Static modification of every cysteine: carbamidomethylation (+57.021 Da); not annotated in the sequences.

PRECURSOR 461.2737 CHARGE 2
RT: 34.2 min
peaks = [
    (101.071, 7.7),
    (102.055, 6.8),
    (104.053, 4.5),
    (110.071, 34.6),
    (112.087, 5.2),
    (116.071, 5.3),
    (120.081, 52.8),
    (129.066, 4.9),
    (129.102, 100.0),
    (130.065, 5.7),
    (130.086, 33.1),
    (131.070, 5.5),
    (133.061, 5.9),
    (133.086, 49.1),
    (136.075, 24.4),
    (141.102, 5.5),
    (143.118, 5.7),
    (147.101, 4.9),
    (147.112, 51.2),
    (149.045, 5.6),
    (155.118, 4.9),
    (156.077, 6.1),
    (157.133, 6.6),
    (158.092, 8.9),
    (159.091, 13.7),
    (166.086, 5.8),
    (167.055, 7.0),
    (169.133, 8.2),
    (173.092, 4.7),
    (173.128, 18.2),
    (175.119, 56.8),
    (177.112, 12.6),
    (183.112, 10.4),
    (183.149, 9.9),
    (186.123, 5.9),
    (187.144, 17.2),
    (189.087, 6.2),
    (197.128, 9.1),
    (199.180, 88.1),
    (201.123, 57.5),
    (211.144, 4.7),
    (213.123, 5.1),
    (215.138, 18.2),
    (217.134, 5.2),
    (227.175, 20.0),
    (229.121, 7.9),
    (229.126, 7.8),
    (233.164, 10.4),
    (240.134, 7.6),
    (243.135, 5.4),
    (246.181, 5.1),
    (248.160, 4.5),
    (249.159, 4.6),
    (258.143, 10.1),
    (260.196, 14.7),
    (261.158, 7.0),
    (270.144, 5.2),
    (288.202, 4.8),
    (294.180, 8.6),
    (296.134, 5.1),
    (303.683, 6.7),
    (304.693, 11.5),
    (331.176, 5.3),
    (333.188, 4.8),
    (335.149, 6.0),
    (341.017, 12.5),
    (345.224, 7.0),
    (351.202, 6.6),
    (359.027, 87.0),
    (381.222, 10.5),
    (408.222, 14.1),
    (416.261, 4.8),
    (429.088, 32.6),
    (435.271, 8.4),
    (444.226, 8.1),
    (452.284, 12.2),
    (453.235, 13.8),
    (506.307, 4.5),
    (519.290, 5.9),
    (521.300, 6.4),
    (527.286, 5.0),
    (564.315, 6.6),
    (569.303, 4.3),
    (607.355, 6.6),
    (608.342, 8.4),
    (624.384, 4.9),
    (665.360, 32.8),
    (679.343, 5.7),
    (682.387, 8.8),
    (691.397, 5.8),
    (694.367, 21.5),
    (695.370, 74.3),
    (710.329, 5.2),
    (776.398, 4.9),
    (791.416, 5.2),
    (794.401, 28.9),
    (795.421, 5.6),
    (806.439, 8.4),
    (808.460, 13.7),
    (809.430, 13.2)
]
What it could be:
1. LLSSLGGFK (99%)
Molecular formula: C43H72N10O12
Theoretical neutral mass: 920.5331 Da
Precursor error: -0.3 ppm
Bond coverage: 8 of 8
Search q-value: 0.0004
Order not shown by the fragments: none
Fragment ions:
120.081: imm F
129.102: y1-H2O
130.086: y1-NH3
147.112: y1
199.180: a2
227.175: b2
240.134: SLG-H2O internal
258.143: SLG internal
261.158: y5++
294.180: y2
351.202: y3
408.222: y4
521.300: y5
608.342: y6
695.370: y7
808.460: y8

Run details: Species of origin: Homo sapiens. The sample: strain: HEK293T; material: cell lysate; extract: anti-FLAG immunoprecipitate, 3×FLAG peptide eluate; time: 48 h after transfection. The sample was digested using trypsin. Instrument: Q Exactive HF; fragmentation: HCD.